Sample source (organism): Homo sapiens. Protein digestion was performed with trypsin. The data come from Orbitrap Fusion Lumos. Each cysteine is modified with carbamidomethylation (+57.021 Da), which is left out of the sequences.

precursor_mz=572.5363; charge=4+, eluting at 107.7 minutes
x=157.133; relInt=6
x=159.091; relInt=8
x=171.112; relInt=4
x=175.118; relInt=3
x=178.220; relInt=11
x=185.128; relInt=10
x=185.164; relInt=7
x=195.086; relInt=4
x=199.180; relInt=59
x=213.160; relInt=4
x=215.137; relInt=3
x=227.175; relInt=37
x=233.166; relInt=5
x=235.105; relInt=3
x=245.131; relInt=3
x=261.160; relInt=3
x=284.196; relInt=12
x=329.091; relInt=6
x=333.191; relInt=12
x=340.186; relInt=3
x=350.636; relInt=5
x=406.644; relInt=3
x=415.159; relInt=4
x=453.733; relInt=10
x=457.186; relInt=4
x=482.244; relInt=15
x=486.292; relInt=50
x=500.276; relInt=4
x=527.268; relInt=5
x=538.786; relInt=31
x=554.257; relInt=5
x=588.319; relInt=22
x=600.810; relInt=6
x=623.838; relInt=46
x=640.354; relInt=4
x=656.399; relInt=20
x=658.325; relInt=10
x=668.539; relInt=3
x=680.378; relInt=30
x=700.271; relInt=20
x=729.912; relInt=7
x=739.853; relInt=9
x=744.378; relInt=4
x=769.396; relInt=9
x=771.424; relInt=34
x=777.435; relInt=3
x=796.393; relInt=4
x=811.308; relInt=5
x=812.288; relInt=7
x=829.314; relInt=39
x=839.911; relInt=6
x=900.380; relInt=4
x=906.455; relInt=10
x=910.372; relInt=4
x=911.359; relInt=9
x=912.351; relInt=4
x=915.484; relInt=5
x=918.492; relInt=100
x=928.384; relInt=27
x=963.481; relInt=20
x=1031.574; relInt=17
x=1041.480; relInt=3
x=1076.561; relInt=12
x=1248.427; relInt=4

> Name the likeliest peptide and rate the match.
(pyro)-QGCKNEEVLAVLGHELGHWK (0.99)

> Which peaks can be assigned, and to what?
157.133 = internal LA-CO, 159.091 = W immonium, 171.112 = internal AV, 185.128 = internal LA, 185.164 = internal VL-CO, 195.086 = internal GH, 213.160 = internal VL, 284.196 = internal VLA, 329.091 = b3+, 333.191 = y2+, 350.636 = b6++, 406.644 = b7-NH3++, 415.159 = b7++, 453.733 = y7++, 457.186 = b4+, 482.244 = y8++, 527.268 = y4+, 538.786 = y9++, 588.319 = y10++, 623.838 = y11++, 640.354 = y5+, 680.378 = y12++, 700.271 = b6+, 729.912 = y13++, 769.396 = y6+, 811.308 = b7-H2O+, 812.288 = b7-NH3+, 829.314 = b7+, 906.455 = y7+, 910.372 = b8-H2O+, 911.359 = b8-NH3+, 928.384 = b8+, 963.481 = y8+, 1041.480 = b9+, 1076.561 = y9+
Likely also present: ILFDGIPLEK/2 at m/z 572.83, with 227.175 = b2+, 486.292 = y4+, 656.399 = y6+, 771.424 = y7+, 918.492 = y8+, 1031.574 = y9+